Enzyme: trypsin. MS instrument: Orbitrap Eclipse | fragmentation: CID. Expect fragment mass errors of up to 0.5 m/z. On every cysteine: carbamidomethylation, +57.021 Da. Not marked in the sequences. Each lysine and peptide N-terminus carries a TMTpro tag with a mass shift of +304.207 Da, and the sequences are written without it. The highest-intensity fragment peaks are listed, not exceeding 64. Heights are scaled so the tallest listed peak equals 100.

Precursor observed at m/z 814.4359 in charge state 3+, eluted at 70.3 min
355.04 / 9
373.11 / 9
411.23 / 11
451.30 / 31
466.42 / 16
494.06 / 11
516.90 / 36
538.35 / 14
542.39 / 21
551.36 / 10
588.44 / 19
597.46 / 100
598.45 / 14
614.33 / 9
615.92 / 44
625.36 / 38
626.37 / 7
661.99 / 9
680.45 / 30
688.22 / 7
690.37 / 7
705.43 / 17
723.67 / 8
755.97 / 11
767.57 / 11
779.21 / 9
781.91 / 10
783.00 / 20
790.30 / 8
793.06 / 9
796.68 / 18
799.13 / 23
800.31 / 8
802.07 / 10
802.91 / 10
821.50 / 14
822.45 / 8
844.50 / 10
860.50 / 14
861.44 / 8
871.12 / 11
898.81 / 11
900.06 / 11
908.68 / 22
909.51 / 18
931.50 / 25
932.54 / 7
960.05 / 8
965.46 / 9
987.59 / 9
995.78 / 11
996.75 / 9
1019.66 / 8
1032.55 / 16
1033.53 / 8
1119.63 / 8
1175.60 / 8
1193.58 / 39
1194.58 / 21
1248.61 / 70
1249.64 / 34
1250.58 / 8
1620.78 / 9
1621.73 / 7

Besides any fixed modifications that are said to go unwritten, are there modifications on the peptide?
None to report.

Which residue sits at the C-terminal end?
That is lysine (K).

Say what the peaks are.
451.30	y1 +K
538.35	y2 +S
625.36	y3 +S
821.50	y5 +PV
411.23	y5^2
965.46	y7 +GS
1193.58	y9 +PM
597.46	y9^2
661.99	y10^2 +E
755.97	y12^2 +TS
931.50	b6
466.42	b6^2
1032.55	b7 +T
516.90	b7^2
1119.63	b8 +S
1248.61	b9 +E
767.57	b12^2 +PMG
1620.78	b13 +S
1175.60	y9-H2O
588.44	y9-H2O^2
615.92	b9-H2O^2
802.07	b13-H2O^2
900.06	b15-H2O^2
705.43	b4 or y11^2
626.37	y3 iso1
822.45	y5 iso1
932.54	b6 iso1
1033.53	b7 iso1
1194.58	y9 iso1
1249.64	b9 iso1
1621.73	b13 iso1

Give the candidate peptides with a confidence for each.
EVDGLLTSEPMGSPVSSK
Match probability: 0.90
Other candidates: none found

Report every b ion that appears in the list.
b6, b7, b8, b9, b12 and b13.

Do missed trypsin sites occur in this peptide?
There are none.

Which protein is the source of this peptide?
Ataxin-2-like protein (ATXN2L, Q8WWM7), residues 582 to 599.

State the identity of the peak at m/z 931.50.
The m/z 931.50 peak is b6, meaning the first 6 residues (EVDGLL), charge 1+.